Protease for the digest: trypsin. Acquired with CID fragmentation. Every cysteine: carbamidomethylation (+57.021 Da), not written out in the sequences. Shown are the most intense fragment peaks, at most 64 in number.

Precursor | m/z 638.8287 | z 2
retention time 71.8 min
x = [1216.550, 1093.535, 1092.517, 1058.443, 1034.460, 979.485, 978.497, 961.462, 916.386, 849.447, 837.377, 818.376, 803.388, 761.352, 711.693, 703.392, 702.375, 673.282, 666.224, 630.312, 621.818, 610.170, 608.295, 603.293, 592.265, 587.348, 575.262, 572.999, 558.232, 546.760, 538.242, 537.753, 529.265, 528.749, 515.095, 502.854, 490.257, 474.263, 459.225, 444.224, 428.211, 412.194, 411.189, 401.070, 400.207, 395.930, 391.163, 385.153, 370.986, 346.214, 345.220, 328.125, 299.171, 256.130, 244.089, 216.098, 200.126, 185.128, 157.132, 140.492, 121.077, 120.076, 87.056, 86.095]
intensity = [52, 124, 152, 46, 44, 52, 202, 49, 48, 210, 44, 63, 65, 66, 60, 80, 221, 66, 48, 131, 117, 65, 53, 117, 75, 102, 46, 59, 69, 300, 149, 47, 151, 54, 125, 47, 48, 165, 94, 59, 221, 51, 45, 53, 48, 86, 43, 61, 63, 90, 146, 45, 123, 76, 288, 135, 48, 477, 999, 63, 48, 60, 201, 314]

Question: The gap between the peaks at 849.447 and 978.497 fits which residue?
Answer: The spacing comes out at 129.050. That corresponds to glutamate (E), residue mass 129.043.

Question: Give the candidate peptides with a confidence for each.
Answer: ALNEFDIEGLR
Est. probability: 99%

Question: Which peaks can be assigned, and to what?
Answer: 86.10 = L/I immonium; 87.06 = N immonium; 157.13 = a2; 185.13 = b2; 216.10 = int(NE-CO); 244.09 = int(NE); 299.17 = b3; 345.22 = y3; 411.19 = b4-NH3; 428.21 = b4; 474.26 = y4; 537.75 = y9-H2O++; 546.76 = y9++; 587.35 = y5; 630.31 = p-NH3++; 673.28 = b6-NH3; 702.38 = y6; 803.39 = b7; 849.45 = y7; 961.46 = y8-NH3; 978.50 = y8; 1092.52 = y9

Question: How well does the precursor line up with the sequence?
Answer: The calculated m/z is 638.8302, so the error is -2.4 ppm.